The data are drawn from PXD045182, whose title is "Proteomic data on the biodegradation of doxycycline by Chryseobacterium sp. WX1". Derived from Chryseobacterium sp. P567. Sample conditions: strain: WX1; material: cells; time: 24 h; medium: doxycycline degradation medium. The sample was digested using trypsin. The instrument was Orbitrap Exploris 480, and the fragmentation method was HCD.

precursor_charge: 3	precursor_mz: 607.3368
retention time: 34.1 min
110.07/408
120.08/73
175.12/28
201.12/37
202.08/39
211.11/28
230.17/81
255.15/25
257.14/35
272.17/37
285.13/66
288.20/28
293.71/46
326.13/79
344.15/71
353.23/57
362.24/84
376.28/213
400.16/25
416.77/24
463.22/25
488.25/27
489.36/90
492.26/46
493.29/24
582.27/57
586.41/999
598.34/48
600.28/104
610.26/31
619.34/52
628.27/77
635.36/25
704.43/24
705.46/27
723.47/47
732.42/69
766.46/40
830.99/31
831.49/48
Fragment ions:
mz,ion
376.28,y1+
230.17,intact tag
120.08,immonium F
732.42,b5+
619.34,b4+
488.25,y8++
635.36,y4+
704.43,a5+
Putative peptide: [TMT6plex]-FNAGIIPGADGSDK[TMT6plex]
Posterior probability: 90%
Mods: a TMT 6/10/11-plex tag on the N-terminus and a TMT 6/10/11-plex tag on K14 | Formula: C75[13C]8H132N18[15N]2O25 | Error: +0.2 ppm | Explained intensity: 17% | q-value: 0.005 | Precursor neutral mass: 1818.989 Da